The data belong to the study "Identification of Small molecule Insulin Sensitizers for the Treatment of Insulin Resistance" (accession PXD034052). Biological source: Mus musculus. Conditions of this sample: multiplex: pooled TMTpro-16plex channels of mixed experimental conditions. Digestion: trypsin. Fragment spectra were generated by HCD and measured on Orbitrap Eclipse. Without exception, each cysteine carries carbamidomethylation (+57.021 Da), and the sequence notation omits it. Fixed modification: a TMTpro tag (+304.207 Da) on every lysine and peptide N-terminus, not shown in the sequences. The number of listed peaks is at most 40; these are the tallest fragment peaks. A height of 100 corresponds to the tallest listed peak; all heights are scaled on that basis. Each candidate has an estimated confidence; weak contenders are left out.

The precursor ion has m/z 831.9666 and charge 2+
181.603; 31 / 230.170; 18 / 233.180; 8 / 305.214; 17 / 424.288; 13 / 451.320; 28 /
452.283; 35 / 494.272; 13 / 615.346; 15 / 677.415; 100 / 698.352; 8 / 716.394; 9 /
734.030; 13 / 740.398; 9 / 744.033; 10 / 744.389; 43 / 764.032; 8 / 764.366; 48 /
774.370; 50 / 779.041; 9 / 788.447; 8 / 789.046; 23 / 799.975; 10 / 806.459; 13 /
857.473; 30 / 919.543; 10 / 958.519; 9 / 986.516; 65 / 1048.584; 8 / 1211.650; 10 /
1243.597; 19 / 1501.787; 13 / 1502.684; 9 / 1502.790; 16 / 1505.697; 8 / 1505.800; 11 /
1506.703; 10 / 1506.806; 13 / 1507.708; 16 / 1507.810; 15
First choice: FYELEPEK [99%]
PTMs: only the fixed ones
Chemical formula: C66[13C]14H121N11[15N]4O22
Monoisotopic mass: 1661.9162 Da
Error: +1.5 ppm
Organism: Mus musculus
Termini: one end was not made by the enzyme
Peak identities: 305.21 (whole tag) | 424.29 (a1) | 451.32 (y1) | 452.28 (b1) | 615.35 (b2) | 677.42 (y3) | 716.39 (a3) | 744.39 (b3) | 788.45 (y4-H2O) | 806.46 (y4) | 857.47 (b4) | 919.54 (y5) | 958.52 (a5) | 986.52 (b5) | 1048.58 (y6) | 1211.65 (y7)